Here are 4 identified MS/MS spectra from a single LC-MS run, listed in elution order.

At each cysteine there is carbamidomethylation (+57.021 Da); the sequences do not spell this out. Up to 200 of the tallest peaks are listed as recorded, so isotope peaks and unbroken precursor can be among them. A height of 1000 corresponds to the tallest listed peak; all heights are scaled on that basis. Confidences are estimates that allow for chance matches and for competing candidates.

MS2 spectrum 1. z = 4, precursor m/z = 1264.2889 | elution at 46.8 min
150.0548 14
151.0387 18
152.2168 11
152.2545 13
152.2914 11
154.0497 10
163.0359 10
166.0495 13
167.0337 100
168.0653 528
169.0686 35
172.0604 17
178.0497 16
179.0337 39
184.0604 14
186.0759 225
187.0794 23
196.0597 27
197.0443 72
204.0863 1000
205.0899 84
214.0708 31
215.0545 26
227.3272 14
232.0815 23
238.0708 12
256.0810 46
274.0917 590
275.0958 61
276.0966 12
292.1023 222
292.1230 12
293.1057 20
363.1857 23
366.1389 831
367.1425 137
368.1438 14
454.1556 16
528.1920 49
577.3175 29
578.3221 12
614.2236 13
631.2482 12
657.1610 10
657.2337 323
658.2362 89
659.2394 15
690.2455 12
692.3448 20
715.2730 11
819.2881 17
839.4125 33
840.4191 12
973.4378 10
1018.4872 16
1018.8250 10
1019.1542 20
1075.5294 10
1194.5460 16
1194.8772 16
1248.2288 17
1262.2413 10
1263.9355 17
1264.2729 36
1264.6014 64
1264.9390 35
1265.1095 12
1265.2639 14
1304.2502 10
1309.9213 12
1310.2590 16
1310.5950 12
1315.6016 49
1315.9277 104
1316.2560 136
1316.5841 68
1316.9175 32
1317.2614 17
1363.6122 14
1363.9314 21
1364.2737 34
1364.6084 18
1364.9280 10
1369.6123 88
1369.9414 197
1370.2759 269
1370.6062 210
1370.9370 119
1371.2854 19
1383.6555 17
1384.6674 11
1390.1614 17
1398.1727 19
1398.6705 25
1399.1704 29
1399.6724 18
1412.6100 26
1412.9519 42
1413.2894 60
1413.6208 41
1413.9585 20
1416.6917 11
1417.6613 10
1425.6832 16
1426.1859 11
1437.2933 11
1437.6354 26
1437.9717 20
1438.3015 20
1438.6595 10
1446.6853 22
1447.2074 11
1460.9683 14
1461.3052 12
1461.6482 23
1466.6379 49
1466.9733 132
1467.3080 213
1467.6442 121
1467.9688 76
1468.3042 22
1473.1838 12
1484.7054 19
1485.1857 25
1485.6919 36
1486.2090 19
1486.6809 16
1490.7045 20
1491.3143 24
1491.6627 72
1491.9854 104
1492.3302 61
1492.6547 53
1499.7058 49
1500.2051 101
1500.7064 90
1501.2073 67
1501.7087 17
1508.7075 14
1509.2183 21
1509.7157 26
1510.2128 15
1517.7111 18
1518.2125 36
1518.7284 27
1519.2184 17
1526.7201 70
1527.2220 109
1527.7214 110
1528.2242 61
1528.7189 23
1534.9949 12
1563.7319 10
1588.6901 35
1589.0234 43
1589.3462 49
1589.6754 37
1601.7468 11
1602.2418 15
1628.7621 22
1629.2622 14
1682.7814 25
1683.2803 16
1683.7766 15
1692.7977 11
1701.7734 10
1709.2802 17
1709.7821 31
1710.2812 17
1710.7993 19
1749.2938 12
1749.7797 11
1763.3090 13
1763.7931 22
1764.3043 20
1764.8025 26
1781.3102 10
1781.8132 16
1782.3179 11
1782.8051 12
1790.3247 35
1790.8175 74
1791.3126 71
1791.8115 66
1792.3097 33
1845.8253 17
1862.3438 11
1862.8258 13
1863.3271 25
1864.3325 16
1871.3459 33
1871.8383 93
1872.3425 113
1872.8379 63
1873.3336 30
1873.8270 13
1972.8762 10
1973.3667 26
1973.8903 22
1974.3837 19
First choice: LGACNDTLQQLMEVFKFDTISEK, glycosylated (about 2367 Da of glycan, composition uncertain)
ID confidence: 0.90
Other candidates: -
Fragment matches:
* 204.09 = ox HexNAc
* 366.14 = ox HexHexNAc
* 274.09 = ox NeuAc-H2O
* 168.07 = ox HexNAc-2H2O
* 657.23 = ox HexHexNAcNeuAc
* 186.08 = ox HexNAc-H2O
* 292.10 = ox NeuAc
* 367.14 = ox HexHexNAc+i
* 658.24 = ox HexHexNAcNeuAc+i
* 205.09 = ox HexNAc+i
* 1790.82 = Y5^2+i
* 1791.31 = Y5^2+2i
* 1791.81 = Y5^2+3i
* 275.10 = ox NeuAc-H2O+i
* 528.19 = ox Hex2HexNAc
* 169.07 = ox HexNAc-2H2O+i
* 1790.32 = Y5^2
* 839.41 = y7
* 1709.78 = Y4^2+i
* 577.32 = y5
* 187.08 = ox HexNAc-H2O+i
* 363.19 = y3
* 692.34 = y6
* 293.11 = ox NeuAc+i
* 1710.28 = Y4^2+2i
* 1709.28 = Y4^2
* 659.24 = ox HexHexNAcNeuAc+2i
* 368.14 = ox HexHexNAc+2i
* 614.22 = b6-NH3
* 840.42 = y7+i
* 631.25 = b6
* 578.32 = y5+i
* 276.10 = ox NeuAc-H2O+2i
* 715.27 = b7-NH3
* 973.44 = b9

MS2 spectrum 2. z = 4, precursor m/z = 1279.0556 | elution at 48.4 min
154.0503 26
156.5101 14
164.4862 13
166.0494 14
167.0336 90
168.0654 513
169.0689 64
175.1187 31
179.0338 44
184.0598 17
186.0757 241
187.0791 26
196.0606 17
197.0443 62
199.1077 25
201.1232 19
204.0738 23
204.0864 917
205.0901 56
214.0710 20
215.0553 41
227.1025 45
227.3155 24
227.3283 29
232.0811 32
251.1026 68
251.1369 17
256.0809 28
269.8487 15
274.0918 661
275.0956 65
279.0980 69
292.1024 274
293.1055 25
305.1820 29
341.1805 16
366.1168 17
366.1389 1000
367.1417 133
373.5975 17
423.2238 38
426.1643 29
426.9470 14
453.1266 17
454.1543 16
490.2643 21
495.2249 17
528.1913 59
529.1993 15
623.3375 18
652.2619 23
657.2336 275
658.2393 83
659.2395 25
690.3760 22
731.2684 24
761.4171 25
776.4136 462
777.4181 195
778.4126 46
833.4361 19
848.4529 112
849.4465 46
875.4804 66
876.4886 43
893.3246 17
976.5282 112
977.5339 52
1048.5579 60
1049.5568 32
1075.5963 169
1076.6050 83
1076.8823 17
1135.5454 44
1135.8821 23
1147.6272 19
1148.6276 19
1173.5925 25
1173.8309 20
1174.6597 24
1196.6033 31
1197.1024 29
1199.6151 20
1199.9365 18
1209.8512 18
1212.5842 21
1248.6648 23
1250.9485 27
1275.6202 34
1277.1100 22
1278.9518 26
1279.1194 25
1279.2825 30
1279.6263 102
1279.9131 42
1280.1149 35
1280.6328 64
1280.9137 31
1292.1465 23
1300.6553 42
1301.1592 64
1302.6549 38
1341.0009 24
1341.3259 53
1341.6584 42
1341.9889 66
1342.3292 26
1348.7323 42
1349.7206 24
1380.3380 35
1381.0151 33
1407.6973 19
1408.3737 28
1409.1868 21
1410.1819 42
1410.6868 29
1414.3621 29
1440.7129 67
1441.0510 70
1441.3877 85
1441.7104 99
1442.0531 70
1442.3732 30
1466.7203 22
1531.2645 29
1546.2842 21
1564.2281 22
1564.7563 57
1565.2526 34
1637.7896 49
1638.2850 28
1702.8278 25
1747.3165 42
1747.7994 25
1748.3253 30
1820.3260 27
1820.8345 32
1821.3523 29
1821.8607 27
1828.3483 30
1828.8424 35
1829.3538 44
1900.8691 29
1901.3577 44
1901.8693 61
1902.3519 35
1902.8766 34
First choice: GCVLLSYLNETVTVSASLESVR carrying about 2716 Da of N-glycan of unsettled composition
ID confidence: 0.90
Other candidates: -
Fragment matches:
* 366.14 = ox HexHexNAc
* 204.09 = ox HexNAc
* 274.09 = ox NeuAc-H2O
* 168.07 = ox HexNAc-2H2O
* 657.23 = ox HexHexNAcNeuAc
* 292.10 = ox NeuAc
* 186.08 = ox HexNAc-H2O
* 367.14 = ox HexHexNAc+i
* 848.45 = y8
* 658.24 = ox HexHexNAcNeuAc+i
* 251.10 = internal-SY
* 275.10 = ox NeuAc-H2O+i
* 1301.16 = Y1^2+i
* 169.07 = ox HexNAc-2H2O+i
* 1048.56 = y10
* 528.19 = ox Hex2HexNAc
* 205.09 = ox HexNAc+i
* 1300.66 = Y1^2
* 1049.56 = y10+i
* 175.12 = y1
* 187.08 = ox HexNAc-H2O+i
* 293.11 = ox NeuAc+i
* 761.42 = y7
* 659.24 = ox HexHexNAcNeuAc+2i
* 1248.66 = y12
* 690.38 = y6
* 1564.23 = Y4^2
* 490.26 = y4
* 201.12 = internal-LS
* 1148.63 = y11+i
* 1147.63 = y11
* 529.20 = ox Hex2HexNAc+i

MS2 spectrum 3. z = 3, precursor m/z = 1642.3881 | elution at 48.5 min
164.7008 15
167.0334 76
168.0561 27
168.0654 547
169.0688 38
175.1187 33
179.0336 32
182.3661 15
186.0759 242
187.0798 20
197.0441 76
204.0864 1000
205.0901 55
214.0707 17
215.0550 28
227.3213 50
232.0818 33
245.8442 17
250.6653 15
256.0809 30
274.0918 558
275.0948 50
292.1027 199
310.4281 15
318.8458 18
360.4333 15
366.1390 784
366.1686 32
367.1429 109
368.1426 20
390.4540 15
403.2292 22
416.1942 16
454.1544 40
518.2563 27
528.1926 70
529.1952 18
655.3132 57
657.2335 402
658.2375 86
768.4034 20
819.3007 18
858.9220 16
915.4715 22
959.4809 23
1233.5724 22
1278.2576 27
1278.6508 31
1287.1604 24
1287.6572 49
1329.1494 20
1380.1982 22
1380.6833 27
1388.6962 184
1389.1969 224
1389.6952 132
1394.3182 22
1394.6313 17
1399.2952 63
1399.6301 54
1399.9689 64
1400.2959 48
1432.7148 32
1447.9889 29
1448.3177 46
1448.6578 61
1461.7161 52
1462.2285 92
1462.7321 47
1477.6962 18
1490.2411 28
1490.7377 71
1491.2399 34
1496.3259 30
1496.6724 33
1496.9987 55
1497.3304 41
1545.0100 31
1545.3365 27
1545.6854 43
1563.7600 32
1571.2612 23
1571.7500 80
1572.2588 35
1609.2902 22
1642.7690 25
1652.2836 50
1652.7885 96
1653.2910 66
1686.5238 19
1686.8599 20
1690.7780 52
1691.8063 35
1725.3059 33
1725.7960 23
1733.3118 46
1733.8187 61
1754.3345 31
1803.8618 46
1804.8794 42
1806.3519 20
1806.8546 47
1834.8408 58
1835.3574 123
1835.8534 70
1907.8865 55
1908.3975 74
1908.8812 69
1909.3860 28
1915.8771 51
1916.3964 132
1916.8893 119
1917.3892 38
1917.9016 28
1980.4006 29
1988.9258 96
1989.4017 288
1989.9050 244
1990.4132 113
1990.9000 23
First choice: VTQN[+2350.8304]LTLIEESLTSEFIHDIDR via the M+1 peak
ID confidence: 0.90
Other candidates: -
Fragment matches:
* 204.09 = ox HexNAc
* 366.14 = ox HexHexNAc
* 274.09 = ox NeuAc-H2O
* 168.07 = ox HexNAc-2H2O
* 657.23 = ox HexHexNAcNeuAc
* 186.08 = ox HexNAc-H2O
* 1389.20 = Y1^2+i
* 292.10 = ox NeuAc
* 1388.70 = Y1^2
* 1389.70 = Y1^2+2i
* 367.14 = ox HexHexNAc+i
* 1652.79 = Y4^2+i
* 1462.23 = Y1+Fuc^2+i
* 658.24 = ox HexHexNAcNeuAc+i
* 1571.75 = Y3^2+i
* 1490.74 = Y2^2+i
* 528.19 = ox Hex2HexNAc
* 1653.29 = Y4^2+2i
* 1733.82 = Y5^2+i
* 655.31 = y5
* 205.09 = ox HexNAc+i
* 1461.72 = Y1+Fuc^2
* 1690.78 = y14
* 1652.28 = Y4^2
* 275.09 = ox NeuAc-H2O+i
* 1287.66 = Y0^2+i
* 1462.73 = Y1+Fuc^2+2i
* 1803.86 = y15
* 1733.31 = Y5^2
* 1804.88 = y15+i
* 169.07 = ox HexNAc-2H2O+i
* 1572.26 = Y3^2+2i
* 1491.24 = Y2^2+2i
* 175.12 = y1
* 1432.71 = y12
* 1490.24 = Y2^2
* 518.26 = y4
* 1287.16 = Y0^2
* 1571.26 = Y3^2
* 403.23 = y3
* 915.47 = y7
* 368.14 = ox HexHexNAc+2i
* 187.08 = ox HexNAc-H2O+i
* 768.40 = y6
* 529.20 = ox Hex2HexNAc+i

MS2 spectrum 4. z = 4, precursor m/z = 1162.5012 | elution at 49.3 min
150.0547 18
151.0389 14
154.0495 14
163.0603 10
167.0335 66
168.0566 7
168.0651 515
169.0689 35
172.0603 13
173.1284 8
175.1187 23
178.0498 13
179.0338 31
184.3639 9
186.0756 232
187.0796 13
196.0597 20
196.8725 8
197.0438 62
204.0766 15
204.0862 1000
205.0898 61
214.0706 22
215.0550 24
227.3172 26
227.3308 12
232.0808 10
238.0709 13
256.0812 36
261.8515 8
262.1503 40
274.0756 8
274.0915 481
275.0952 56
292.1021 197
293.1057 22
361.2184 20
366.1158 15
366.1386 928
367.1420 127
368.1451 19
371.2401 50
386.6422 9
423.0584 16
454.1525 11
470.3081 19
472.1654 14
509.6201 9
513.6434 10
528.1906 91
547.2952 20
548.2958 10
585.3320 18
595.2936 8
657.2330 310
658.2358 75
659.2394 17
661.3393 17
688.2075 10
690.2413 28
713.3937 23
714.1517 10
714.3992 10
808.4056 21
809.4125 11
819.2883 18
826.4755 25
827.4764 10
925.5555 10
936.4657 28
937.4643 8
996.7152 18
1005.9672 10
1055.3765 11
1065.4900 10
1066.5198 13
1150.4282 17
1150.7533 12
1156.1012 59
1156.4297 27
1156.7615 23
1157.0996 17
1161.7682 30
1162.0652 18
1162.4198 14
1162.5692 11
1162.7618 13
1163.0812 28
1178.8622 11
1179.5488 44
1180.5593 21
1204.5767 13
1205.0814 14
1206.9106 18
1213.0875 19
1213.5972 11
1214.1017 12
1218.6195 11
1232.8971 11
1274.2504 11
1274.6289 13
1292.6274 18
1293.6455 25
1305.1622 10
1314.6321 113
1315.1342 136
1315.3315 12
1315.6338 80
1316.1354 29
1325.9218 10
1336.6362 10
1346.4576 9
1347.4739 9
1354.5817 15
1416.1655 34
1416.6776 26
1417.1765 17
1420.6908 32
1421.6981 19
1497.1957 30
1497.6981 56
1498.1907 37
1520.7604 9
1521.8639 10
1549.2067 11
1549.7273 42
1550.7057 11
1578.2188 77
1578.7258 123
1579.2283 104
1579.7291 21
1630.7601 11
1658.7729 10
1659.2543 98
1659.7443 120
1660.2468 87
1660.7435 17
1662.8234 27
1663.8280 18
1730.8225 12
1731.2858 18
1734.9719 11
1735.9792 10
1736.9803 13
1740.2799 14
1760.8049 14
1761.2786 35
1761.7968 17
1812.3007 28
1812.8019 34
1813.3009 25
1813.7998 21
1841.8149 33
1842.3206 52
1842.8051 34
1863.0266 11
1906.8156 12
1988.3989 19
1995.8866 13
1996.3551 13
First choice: M[+15.9949]LNTSSLLEQLNEQFNWVSR plus an N-glycan near 2222 Da; its composition is open
ID confidence: 0.90
Other candidates: -
Fragment matches:
* 204.09 = ox HexNAc
* 366.14 = ox HexHexNAc
* 168.07 = ox HexNAc-2H2O
* 274.09 = ox NeuAc-H2O
* 657.23 = ox HexHexNAcNeuAc
* 186.08 = ox HexNAc-H2O
* 292.10 = ox NeuAc
* 1315.13 = Y1^2+i
* 367.14 = ox HexHexNAc+i
* 1578.73 = Y4^2+i
* 1659.74 = Y5^2+i
* 1314.63 = Y1^2
* 1579.23 = Y4^2+2i
* 1659.25 = Y5^2
* 528.19 = ox Hex2HexNAc
* 1660.25 = Y5^2+2i
* 1315.63 = Y1^2+2i
* 1578.22 = Y4^2
* 658.24 = ox HexHexNAcNeuAc+i
* 205.09 = ox HexNAc+i
* 1497.70 = Y3^2+i
* 275.10 = ox NeuAc-H2O+i
* 1179.55 = y9
* 1549.73 = y12
* 262.15 = y2
* 1498.19 = Y3^2+2i
* 169.07 = ox HexNAc-2H2O+i
* 1416.17 = Y2^2
* 1420.69 = y11
* 1497.20 = Y3^2
* 1316.14 = Y1^2+3i
* 936.47 = y7
* 1662.82 = y13
* 1416.68 = Y2^2+i
* 175.12 = y1
* 293.11 = ox NeuAc+i
* 1579.73 = Y4^2+3i
* 808.41 = y6
* 1180.56 = y9+i
* 361.22 = y3
* 547.30 = y4
* 1421.70 = y11+i
* 1213.09 = Y0^2
* 368.15 = ox HexHexNAc+2i
* 1663.83 = y13+i
* 1292.63 = y10
* 659.24 = ox HexHexNAcNeuAc+2i
* 661.34 = y5
* 1660.74 = Y5^2+3i
* 1417.18 = Y2^2+2i
* 1274.63 = y10-H2O
* 187.08 = ox HexNAc-H2O+i
* 1214.10 = Y0^2+2i
* 809.41 = y6+i
* 1213.60 = Y0^2+i
* 548.30 = y4+i
* 937.46 = y7+i

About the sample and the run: Proteins were digested with trypsin. Fragmentation was done with HCD.